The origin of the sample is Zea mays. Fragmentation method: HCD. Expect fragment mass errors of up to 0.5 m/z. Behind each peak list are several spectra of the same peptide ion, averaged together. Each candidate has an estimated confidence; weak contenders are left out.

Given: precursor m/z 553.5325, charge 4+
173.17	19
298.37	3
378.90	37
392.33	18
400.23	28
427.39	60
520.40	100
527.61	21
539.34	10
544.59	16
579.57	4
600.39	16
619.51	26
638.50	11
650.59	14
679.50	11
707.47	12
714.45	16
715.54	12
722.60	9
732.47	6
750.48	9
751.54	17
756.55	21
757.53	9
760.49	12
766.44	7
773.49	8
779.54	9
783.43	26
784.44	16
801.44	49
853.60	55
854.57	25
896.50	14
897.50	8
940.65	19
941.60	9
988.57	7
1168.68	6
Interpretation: YVEHANSIEDLSPHVPLYK
Match probability: 0.99
Alternatives: nothing close
Mods: none; Formula: C101H151N25O31; Backbone bonds with an ion: 12 of 18; Order not fixed by the main ion series: Y1-V2, H4-A5, I8-E9, P16-K19
Marked peaks: y6 2+ at 378.90, b3 at 392.33, y7 2+ at 427.39, y4 at 520.40, y9 2+ at 527.61, b5 at 600.39, y5 at 619.51, y17 3+ at 650.59, b6 at 714.45, y6 at 756.55, y6 M+1 at 757.53, a7 at 773.49, b7-H2O at 783.43, b7 at 801.44, y7 at 853.60, y7 M+1 at 854.57, b8-H2O at 896.50, y8 at 940.65, y8 M+1 at 941.60, y10 at 1168.68